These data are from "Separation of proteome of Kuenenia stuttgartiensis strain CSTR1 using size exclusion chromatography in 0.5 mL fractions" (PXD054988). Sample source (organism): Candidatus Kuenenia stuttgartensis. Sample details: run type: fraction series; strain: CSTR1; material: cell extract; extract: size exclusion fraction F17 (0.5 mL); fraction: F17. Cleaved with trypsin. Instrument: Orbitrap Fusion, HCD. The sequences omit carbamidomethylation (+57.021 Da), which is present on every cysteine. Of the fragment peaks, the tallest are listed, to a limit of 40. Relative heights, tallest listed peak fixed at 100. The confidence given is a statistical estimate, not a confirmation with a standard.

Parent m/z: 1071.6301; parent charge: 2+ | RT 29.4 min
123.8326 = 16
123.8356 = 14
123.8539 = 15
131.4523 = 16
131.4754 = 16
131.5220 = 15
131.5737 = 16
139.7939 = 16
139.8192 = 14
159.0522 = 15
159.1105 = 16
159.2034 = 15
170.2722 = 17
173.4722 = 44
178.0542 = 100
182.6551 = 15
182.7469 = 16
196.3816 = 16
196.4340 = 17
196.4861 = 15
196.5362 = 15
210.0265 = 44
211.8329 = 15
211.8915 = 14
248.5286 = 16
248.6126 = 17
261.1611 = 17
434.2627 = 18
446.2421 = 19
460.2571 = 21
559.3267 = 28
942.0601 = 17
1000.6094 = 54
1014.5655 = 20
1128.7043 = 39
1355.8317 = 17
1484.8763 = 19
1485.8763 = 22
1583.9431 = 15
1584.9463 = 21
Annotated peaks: 434.2627 is y4, 1000.6094 is y10, 1128.7043 is y11 +K, 1355.8317 is y13 +QV, 1484.8763 is y14 +E, 1583.9431 is y15 +V, 261.1611 is b2 +IF, 460.2571 is b4 +AQ, 559.3267 is b5 +V, 1014.5655 is b9, 446.2421 is internal FAQV, 1485.8763 is y14 13C, 1584.9463 is y15 13C
Best match: IFAQVVEQVKPAVVSITSVK - 90%
PTMs: none
Calculated monoisotopic mass: 2141.2460 Da
Backbone bonds with an ion: 8 of 19
Neutral mass: 2141.246 Da
Residues whose order the peaks leave open: I1-F2, A3-Q4, Q8-V9, P11-I16, T17-K20